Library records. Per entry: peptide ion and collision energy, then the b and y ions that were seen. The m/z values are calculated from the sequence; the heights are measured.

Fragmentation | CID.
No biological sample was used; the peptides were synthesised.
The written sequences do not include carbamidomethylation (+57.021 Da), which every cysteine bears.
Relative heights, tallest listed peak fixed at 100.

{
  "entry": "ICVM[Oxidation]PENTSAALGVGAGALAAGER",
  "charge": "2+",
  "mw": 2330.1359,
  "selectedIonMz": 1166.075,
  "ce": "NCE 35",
  "mass": [361.183, 373.190, 432.220, 503.257, 520.226, 616.341, 617.279, 687.378, 744.400, 746.321, 815.437, 860.364, 872.458, 906.466, 961.412, 971.527, 979.984, 1028.548, 1029.518, 1048.444, 1109.533, 1119.481, 1141.632, 1190.518, 1212.670, 1283.707, 1303.602, 1360.624, 1370.739, 1459.692, 1471.786, 1516.713, 1585.829, 1587.750, 1644.772, 1715.809, 1811.925, 1828.893, 1899.930, 1958.960, 1970.967],
  "h": [3, 2, 7, 10, 10, 8, 3, 4, 21, 4, 11, 3, 100, 13, 3, 21, 4, 86, 51, 2, 4, 5, 27, 6, 33, 16, 13, 4, 21, 18, 12, 2, 8, 7, 1, 3, 38, 3, 3, 2, 3],
  "assignment": ["y(3)", "b(3)", "y(4)", "y(5)", "b(4)", "y(6)", "b(5)", "y(7)", "y(8)", "b(6)", "y(9)", "b(7)", "y(10)", "y(20)^2", "b(8)", "y(11)", "y(21)^2", "y(12)", "y(22)^2", "b(9)", "y(23)^2", "b(10)", "y(13)", "b(11)", "y(14)", "y(15)", "b(12)", "b(13)", "y(16)", "b(14)", "y(17)", "b(15)", "y(18)", "b(16)", "b(17)", "b(18)", "y(20)", "b(19)", "b(20)", "y(21)", "b(21)"]
}

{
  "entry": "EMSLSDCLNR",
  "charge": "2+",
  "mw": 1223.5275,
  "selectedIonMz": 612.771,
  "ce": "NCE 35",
  "mass": [175.119, 261.090, 289.162, 339.155, 348.122, 402.246, 439.213, 461.206, 482.729, 548.238, 562.277, 663.265, 677.304, 764.336, 823.296, 877.420, 936.380, 964.452, 1050.423],
  "h": [2, 5, 17, 2, 3, 10, 7, 3, 14, 11, 17, 3, 44, 100, 1, 13, 2, 30, 3],
  "assignment": ["y(1)", "b(2)", "y(2)", "y(5)^2", "b(3)", "y(3)", "y(7)^2", "b(4)", "y(8)^2", "b(5)", "y(4)", "b(6)", "y(5)", "y(6)", "b(7)", "y(7)", "b(8)", "y(8)", "b(9)"]
}

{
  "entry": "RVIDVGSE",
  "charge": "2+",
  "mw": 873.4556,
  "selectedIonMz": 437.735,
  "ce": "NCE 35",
  "mass": [148.060, 235.092, 242.648, 256.177, 292.114, 320.692, 364.208, 369.261, 391.182, 484.288, 506.209, 583.356, 619.293, 640.378, 718.362, 727.410],
  "h": [38, 28, 2, 4, 42, 3, 18, 23, 22, 24, 20, 66, 2, 38, 2, 100],
  "assignment": ["y(1)", "y(2)", "b(4)^2", "b(2)", "y(3)", "b(6)^2", "b(7)^2", "b(3)", "y(4)", "b(4)", "y(5)", "b(5)", "y(6)", "b(6)", "y(7)", "b(7)"]
}

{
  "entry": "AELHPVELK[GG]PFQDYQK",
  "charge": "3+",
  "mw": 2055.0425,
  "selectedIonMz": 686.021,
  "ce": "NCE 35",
  "mass": [314.171, 438.235, 451.230, 463.224, 548.283, 553.262, 566.311, 584.293, 614.838, 640.835, 647.351, 752.401, 776.394, 803.417, 809.915, 828.389, 871.947, 889.478, 891.446, 925.441, 928.489, 955.476, 1131.616],
  "h": [2, 5, 10, 45, 2, 5, 50, 13, 3, 4, 7, 4, 10, 22, 6, 6, 7, 25, 3, 100, 5, 4, 18],
  "assignment": ["b(3)", "y(3)", "b(4)", "y(7)^2", "b(5)", "y(4)", "b(9)^2", "y(8)^2", "b(10)^2", "y(9)^2", "b(6)", "b(12)^2", "b(7)", "y(12)^2", "b(13)^2", "y(6)", "y(13)^2", "b(8)", "b(14)^2", "y(7)", "y(14)^2", "b(15)^2", "b(9)"]
}

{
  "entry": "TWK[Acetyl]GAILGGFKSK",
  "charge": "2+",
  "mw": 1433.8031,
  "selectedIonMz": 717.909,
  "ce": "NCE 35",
  "mass": [234.145, 288.134, 312.179, 362.240, 368.721, 435.248, 458.240, 460.782, 463.758, 489.293, 509.308, 515.261, 537.293, 566.330, 574.345, 586.298, 601.340, 623.351, 644.856, 667.385, 699.382, 736.435, 812.466, 849.519, 869.488, 920.556, 926.509, 977.578, 1073.578, 1147.683, 1201.673, 1288.705],
  "h": [3, 13, 2, 5, 1, 1, 17, 5, 2, 3, 6, 6, 2, 8, 60, 17, 2, 60, 7, 13, 52, 39, 11, 25, 3, 16, 4, 100, 5, 50, 2, 11],
  "assignment": ["y(2)", "b(2)", "y(6)^2", "y(3)", "y(7)^2", "b(8)^2", "b(3)", "y(9)^2", "b(9)^2", "y(10)^2", "y(4)", "b(4)", "b(10)^2", "y(5)", "y(11)^2", "b(5)", "b(11)^2", "y(6)", "b(12)^2", "y(12)^2", "b(6)", "y(7)", "b(7)", "y(8)", "b(8)", "y(9)", "b(9)", "y(10)", "b(10)", "y(11)", "b(11)", "b(12)"]
}

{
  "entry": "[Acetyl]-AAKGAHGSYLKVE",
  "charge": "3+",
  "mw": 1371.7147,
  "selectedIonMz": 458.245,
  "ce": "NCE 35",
  "mass": [148.060, 185.092, 247.129, 289.656, 313.187, 318.167, 326.189, 361.683, 370.208, 375.224, 398.216, 441.246, 443.214, 466.745, 488.308, 499.756, 502.264, 530.775, 563.804, 578.305, 594.822, 613.338, 630.341, 651.371, 722.358, 738.403, 795.425, 885.421, 998.505, 1060.542],
  "h": [17, 6, 28, 100, 2, 27, 7, 22, 2, 13, 3, 22, 21, 6, 21, 11, 2, 47, 54, 25, 25, 71, 52, 27, 3, 18, 39, 6, 14, 1],
  "assignment": ["y(1)", "b(2)", "y(2)", "b(6)^2", "b(3)", "b(7)^2", "y(5)^2", "b(8)^2", "b(4)", "y(3)", "y(7)^2", "b(5)", "b(9)^2", "y(8)^2", "y(4)", "b(10)^2", "y(9)^2", "y(10)^2", "b(11)^2", "b(6)", "y(11)^2", "b(12)^2", "y(12)^2", "y(5)", "b(8)", "y(6)", "y(7)", "b(9)", "b(10)", "y(10)"]
}

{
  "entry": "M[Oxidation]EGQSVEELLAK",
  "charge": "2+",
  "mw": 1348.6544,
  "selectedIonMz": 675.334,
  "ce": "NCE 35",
  "mass": [218.150, 277.085, 331.234, 334.107, 351.705, 444.318, 462.165, 537.295, 549.197, 573.361, 648.266, 702.403, 777.308, 801.472, 888.504, 906.351, 1016.562, 1019.435, 1073.584, 1132.519, 1202.626, 1203.556],
  "h": [10, 24, 17, 11, 1, 15, 28, 1, 11, 21, 17, 63, 6, 34, 100, 6, 19, 12, 81, 17, 6, 13],
  "assignment": ["y(2)", "b(2)", "y(3)", "b(3)", "y(6)^2", "y(4)", "b(4)", "y(10)^2", "b(5)", "y(5)", "b(6)", "y(6)", "b(7)", "y(7)", "y(8)", "b(8)", "y(9)", "b(9)", "y(10)", "b(10)", "y(11)", "b(11)"]
}

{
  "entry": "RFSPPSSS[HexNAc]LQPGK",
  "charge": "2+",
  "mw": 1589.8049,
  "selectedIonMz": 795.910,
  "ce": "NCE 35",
  "mass": [301.187, 694.346, 1162.574, 1290.632, 1387.685],
  "h": [6, 100, 1, 9, 9],
  "assignment": ["y(3)", "b(11)^2", "b(9)", "b(10)", "b(11)"]
}

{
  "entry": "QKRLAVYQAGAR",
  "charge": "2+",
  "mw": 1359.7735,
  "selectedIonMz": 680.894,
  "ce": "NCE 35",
  "mass": [303.178, 374.215, 413.262, 418.225, 430.261, 474.767, 494.290, 502.273, 526.346, 529.809, 552.817, 558.320, 593.838, 597.383, 616.865, 665.337, 696.452, 764.405, 835.442, 859.515, 948.526, 987.573, 1058.611, 1104.627, 1115.632, 1186.669],
  "h": [5, 11, 12, 2, 4, 2, 1, 16, 6, 1, 47, 10, 11, 7, 27, 51, 12, 42, 69, 14, 100, 19, 14, 2, 7, 41],
  "assignment": ["y(3)", "y(4)", "b(3)", "y(8)^2", "b(7)^2", "y(9)^2", "b(8)^2", "y(5)", "b(4)", "b(9)^2", "y(10)^2", "b(10)^2", "b(11)^2", "b(5)", "y(11)^2", "y(6)", "b(6)", "y(7)", "y(8)", "b(7)", "y(9)", "b(8)", "b(9)", "y(10)", "b(10)", "b(11)"]
}

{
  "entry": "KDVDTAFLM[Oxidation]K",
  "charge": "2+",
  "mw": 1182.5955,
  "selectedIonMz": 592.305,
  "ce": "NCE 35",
  "mass": [244.129, 280.140, 294.148, 313.173, 315.658, 343.198, 363.696, 389.193, 407.232, 421.210, 445.735, 458.225, 470.744, 519.252, 528.258, 554.301, 559.272, 625.338, 630.309, 726.385, 777.378, 841.412, 890.462, 940.481, 1037.497, 1055.508],
  "h": [31, 1, 100, 2, 4, 3, 2, 3, 37, 4, 8, 8, 32, 14, 15, 14, 34, 4, 12, 11, 14, 4, 19, 7, 57, 9],
  "assignment": ["b(2)", "b(5)^2", "y(2)", "y(5)^2", "b(6)^2", "b(3)", "y(6)^2", "b(7)^2", "y(3)", "y(7)^2", "b(8)^2", "b(4)", "y(8)^2", "b(9)^2", "y(9)^2", "y(4)", "b(5)", "y(5)", "b(6)", "y(6)", "b(7)", "y(7)", "b(8)", "y(8)", "b(9)", "y(9)"]
}

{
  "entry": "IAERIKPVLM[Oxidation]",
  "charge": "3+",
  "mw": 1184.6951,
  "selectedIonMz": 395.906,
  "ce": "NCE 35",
  "mass": [166.053, 185.128, 279.137, 356.229, 436.773, 454.290, 470.272, 475.258, 501.294, 510.832, 536.813, 583.356, 907.572],
  "h": [12, 6, 4, 1, 2, 8, 1, 2, 41, 36, 100, 4, 1],
  "assignment": ["y(1)", "b(2)", "y(2)", "b(6)^2", "y(7)^2", "b(8)^2", "b(4)", "y(4)", "y(8)^2", "b(9)^2", "y(9)^2", "b(5)", "b(8)"]
}

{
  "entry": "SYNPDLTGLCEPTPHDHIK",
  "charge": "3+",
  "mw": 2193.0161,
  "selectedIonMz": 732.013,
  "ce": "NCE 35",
  "mass": [251.103, 365.146, 617.288, 649.342, 690.309, 702.340, 752.864, 809.406, 866.920, 915.446, 972.468],
  "h": [4, 3, 1, 34, 1, 4, 7, 4, 2, 100, 60],
  "assignment": ["b(2)", "b(3)", "y(10)^2", "y(5)", "b(6)", "y(12)^2", "y(13)^2", "y(14)^2", "y(15)^2", "y(16)^2", "y(17)^2"]
}

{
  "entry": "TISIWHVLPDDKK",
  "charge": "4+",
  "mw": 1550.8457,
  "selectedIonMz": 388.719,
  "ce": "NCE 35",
  "mass": [195.621, 215.139, 275.208, 302.171, 369.700, 379.873, 446.579, 476.267, 484.273, 569.306, 581.816, 602.314, 950.546, 951.526],
  "h": [11, 9, 2, 3, 2, 2, 100, 2, 2, 13, 2, 6, 2, 1],
  "assignment": ["y(3)^2", "b(2)", "y(2)", "b(3)", "b(6)^2", "y(9)^3", "y(11)^3", "y(8)^2", "y(12)^3", "y(9)^2", "b(10)^2", "y(5)", "b(8)", "y(8)"]
}